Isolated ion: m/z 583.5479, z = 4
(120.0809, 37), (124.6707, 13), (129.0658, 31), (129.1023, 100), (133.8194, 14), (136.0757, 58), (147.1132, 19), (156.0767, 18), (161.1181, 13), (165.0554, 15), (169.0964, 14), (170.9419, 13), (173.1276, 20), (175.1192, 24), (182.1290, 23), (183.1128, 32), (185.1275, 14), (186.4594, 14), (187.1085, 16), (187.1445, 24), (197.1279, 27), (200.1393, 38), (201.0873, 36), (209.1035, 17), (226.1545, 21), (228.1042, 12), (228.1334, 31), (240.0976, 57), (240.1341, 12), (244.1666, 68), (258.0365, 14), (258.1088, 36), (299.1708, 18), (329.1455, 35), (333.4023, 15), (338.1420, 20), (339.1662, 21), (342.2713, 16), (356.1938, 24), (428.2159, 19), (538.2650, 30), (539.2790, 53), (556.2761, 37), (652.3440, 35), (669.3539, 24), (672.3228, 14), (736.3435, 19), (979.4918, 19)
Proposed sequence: QVAEQLAEQVQQAQQAEHAPK - 0.90
Modified residues: none
Formula: C98H159N31O35
Calculated mass: 2330.1615 Da
Error: +0.4 ppm
Share of listed intensity explained: 41%
Bond coverage: 9 of 20
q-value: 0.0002
Observed mass: 2330.162 Da
Explained peaks:
129.1023,y1-H2O
244.1666,y2
200.1393,a2
556.2761,b5
652.3440,y6
329.1455,AEQ internal
228.1334,b2
538.2650,b5-H2O
669.3539,b6
356.1938,QVQ internal
226.1545,y2-H2O
979.4918,y9
147.1132,y1
428.2159,b4
299.1708,b3

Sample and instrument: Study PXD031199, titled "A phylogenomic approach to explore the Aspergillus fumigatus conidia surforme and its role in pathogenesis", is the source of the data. Experimental condition: material: conidial surface peptides (trypsin shaving); medium: potato dextrose agar. Cleavage enzyme: trypsin. Measurements were performed with Q Exactive HF as the instrument.